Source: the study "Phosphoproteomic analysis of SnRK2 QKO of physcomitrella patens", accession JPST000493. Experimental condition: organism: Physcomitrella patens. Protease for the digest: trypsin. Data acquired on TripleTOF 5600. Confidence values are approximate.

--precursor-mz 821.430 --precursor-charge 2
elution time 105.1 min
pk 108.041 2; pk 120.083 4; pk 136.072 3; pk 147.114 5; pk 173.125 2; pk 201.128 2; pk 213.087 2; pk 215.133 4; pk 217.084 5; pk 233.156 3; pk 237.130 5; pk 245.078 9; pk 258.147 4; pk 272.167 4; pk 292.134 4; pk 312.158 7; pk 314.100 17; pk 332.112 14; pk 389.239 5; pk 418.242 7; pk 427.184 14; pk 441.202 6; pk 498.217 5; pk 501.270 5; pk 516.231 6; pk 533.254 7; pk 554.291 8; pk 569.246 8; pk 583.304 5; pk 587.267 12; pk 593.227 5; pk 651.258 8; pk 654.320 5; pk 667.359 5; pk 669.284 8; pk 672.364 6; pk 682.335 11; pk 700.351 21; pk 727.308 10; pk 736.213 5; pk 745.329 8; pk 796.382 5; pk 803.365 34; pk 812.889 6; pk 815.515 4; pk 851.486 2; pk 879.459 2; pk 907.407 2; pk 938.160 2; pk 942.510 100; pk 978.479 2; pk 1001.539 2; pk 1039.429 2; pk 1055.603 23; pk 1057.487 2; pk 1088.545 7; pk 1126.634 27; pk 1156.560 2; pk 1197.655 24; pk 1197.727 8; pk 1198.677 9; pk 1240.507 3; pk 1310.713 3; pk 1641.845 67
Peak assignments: 147.11 [y1 +K] | 389.24 [y3 +IE] | 942.51 [y8] | 1055.60 [y9 +L] | 1126.63 [y10 +A] | 1197.66 [y11 +A] | 245.08 [b2 +DE] | 332.11 [b3 +S] | 516.23 [b5 +IA] | 587.27 [b6 +A] | 700.35 [b7 +L] | 258.15 [y2-H2O] | 314.10 [b3-H2O] | 427.18 [b4-H2O] | 498.22 [b5-H2O] | 569.25 [b6-H2O] | 682.34 [b7-H2O] | 217.08 [a2] | 312.16 [internal-PVD] | 441.20 [internal-PVDE]
Top candidate: DESIAALPVDELIEK
Probability: 99%
Share of listed intensity explained: 52% | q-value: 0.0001